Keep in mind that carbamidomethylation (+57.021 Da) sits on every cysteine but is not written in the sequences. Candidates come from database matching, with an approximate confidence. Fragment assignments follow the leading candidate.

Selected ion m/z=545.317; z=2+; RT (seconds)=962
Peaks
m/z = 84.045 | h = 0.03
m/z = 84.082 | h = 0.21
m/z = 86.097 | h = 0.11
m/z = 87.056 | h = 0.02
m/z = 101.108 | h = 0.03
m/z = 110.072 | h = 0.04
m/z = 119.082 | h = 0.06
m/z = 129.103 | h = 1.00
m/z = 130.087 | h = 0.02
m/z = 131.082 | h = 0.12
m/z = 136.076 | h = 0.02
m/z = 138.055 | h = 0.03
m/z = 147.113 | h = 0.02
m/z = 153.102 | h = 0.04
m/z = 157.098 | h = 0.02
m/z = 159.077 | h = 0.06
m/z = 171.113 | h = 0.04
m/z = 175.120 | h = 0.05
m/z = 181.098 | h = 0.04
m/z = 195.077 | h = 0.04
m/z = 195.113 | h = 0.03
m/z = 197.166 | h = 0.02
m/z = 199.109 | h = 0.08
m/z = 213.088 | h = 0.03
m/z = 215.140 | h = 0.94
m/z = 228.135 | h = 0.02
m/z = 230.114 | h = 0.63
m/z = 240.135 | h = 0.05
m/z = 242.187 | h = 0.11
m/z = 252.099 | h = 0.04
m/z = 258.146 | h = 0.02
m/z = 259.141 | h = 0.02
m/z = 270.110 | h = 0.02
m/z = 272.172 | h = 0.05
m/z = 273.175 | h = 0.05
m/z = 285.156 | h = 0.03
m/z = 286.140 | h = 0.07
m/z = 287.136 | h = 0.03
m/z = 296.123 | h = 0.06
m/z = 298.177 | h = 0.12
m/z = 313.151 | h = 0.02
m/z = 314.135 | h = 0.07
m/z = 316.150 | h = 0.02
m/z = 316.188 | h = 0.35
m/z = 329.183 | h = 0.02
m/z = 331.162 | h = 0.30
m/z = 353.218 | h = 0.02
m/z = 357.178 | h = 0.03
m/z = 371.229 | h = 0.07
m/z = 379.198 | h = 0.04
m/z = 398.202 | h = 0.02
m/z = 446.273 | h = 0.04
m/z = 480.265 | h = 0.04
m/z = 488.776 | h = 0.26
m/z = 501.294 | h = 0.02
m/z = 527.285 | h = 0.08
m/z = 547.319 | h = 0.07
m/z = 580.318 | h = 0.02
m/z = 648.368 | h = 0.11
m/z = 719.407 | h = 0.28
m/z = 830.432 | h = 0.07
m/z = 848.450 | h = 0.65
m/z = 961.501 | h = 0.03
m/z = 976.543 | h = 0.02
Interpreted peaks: E-H2O immonium = 84.045 | K-NH3 immonium = 84.082 | L/I immonium = 86.097 | K immonium = 101.108 | y1 = 175.120 | b2 = 242.187 | y2-NH3 = 259.141 | int. KEA = 329.183 | int. ATTG = 331.162 | b3-H2O = 353.218 | b3 = 371.229 | y4 = 446.273 | y9-NH3++ = 480.265 | y9++ = 488.776 | y5 = 547.319 | y6 = 648.368 | y7 = 719.407 | y8-H2O = 830.432 | y8 = 848.450 | y9 = 976.543
Top hit: IKEATTGITR (99%)
Chemical formula: C46H84N14O16
Share of listed intensity explained: 35%
Bonds covered: 7 of 9
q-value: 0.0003
Taxon: Gibberella zeae
Neutral mass: 1088.619 Da

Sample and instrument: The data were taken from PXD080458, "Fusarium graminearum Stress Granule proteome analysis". Sample origin: Fusarium graminearum. Sample details: extract: stress granule-enriched fraction. Proteins were cut into peptides with trypsin. The instrument in this experiment was Q Exactive.